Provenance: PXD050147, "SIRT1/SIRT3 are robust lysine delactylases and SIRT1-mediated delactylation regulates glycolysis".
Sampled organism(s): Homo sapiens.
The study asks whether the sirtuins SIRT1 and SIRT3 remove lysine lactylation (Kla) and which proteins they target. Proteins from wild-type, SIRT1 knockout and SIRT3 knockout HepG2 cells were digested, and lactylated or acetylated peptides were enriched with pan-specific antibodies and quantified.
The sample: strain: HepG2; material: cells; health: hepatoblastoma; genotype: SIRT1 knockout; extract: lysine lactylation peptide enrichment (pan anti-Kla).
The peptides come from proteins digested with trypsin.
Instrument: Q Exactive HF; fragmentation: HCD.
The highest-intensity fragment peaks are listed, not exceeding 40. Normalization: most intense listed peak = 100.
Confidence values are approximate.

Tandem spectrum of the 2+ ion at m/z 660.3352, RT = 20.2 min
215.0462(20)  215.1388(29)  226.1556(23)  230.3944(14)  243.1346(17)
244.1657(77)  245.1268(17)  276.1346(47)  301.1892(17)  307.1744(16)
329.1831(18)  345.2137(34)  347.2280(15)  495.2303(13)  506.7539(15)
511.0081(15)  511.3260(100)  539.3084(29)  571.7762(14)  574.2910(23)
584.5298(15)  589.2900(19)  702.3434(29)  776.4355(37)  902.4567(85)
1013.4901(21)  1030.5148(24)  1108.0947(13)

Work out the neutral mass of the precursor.
1318.656 Da, i.e. (m/z − 1.00728) × 2.

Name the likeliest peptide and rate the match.
AAFQK[Lactyl]QNDTPK
Assignment confidence: 90%

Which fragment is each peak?
* 244.1657 = y2
* 345.2137 = y3
* 574.2910 = y5
* 702.3434 = y6
* 902.4567 = y7
* 1030.5148 = y8
* 589.2900 = y9++
* 226.1556 = y2-H2O
* 1013.4901 = y8-NH3
* 506.7539 = y8-H2O++
* 276.1346 = int. FQ
* 301.1892 = int. QK[Lactyl]-CO
* 329.1831 = int. QK[Lactyl]

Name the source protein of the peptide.
28S rRNA (cytosine(4447)-C(5))-methyltransferase (NOP2, P46087), residues 768 to 778.

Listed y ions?
y2, y3, y5, y6, y7, y8 and y9.

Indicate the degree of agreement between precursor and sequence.
The calculated m/z equals 660.3331; accordingly, the error equals +3.1 ppm.

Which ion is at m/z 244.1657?
The ion at m/z 244.1657 is y2, corresponding to the last 2 residues (PK), charge 1+.